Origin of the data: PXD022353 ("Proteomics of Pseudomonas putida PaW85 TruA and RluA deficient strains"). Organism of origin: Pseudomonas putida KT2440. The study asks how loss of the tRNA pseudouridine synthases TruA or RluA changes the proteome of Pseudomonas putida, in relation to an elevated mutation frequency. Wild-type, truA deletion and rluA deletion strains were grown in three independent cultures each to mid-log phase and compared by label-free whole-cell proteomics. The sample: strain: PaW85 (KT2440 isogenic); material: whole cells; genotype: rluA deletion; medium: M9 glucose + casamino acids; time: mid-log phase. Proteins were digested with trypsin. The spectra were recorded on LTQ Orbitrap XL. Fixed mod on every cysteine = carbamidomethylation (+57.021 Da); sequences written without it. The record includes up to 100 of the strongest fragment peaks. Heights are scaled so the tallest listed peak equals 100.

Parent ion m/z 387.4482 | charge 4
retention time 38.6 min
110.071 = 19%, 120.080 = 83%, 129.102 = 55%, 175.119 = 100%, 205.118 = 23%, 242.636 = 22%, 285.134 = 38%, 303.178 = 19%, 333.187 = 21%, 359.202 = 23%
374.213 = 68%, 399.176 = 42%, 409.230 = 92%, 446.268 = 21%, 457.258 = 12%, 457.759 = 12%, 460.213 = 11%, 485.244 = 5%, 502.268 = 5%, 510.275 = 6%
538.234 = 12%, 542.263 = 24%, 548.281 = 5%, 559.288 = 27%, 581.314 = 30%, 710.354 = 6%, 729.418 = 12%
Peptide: VNSHAQISEATPHR [0.90]
Modified residues: none; Formula: C64H103N23O22; Error: -0.7 ppm; Bond coverage: 5 of 13; Source protein: Flagellar secretion chaperone FliS (fliS, Q88ES8); Taxon: Pseudomonas putida; Observed mass: 1545.764 Da; Order taken from the database: V1-S8, P12-H13
Peak assignments:
ion	m/z
imm. H	110.071
y1	175.119
y3^2	205.118
y3	409.230
y4	510.275
y5	581.314
y6	710.354